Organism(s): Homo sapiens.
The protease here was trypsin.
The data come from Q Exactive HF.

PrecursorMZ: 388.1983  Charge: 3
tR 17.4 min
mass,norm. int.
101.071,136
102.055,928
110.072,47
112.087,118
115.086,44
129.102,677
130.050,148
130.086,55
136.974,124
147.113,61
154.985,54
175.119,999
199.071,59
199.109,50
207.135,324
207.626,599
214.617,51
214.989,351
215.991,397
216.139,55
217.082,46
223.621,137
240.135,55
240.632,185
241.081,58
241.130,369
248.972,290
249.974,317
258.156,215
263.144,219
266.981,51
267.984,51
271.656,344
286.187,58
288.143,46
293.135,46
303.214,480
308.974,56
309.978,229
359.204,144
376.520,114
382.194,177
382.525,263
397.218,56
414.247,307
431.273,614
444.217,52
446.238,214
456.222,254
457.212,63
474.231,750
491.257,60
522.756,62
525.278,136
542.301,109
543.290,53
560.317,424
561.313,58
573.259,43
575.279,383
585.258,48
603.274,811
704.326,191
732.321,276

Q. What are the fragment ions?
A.
m/z 101.071: Q immonium
m/z 102.055: E immonium
m/z 112.087: R-17 immonium
m/z 175.119: y1
m/z 199.071: internal ES-18
m/z 207.626: y3-17(2+)
m/z 216.139: y3(2+)
m/z 217.082: internal ES
m/z 241.130: b2-17
m/z 258.156: b2
m/z 271.656: y4-18(2+)
m/z 286.187: y2-17
m/z 293.135: b5-18(2+)
m/z 303.214: y2
m/z 359.204: a3
m/z 382.194: parent-18(3+)
m/z 382.525: parent-17(3+)
m/z 414.247: y3-17
m/z 431.273: y3
m/z 444.217: y7-18(2+)
m/z 446.238: a4
m/z 456.222: b4-18
m/z 474.231: b4
m/z 522.756: y8-17(2+)
m/z 542.301: y4-18
m/z 543.290: y4-17
m/z 560.317: y4
m/z 575.279: a5
m/z 585.258: b5-18
m/z 603.274: b5
m/z 704.326: a6
m/z 732.321: b6

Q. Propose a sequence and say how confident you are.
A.
1. TRESEEQKR	99%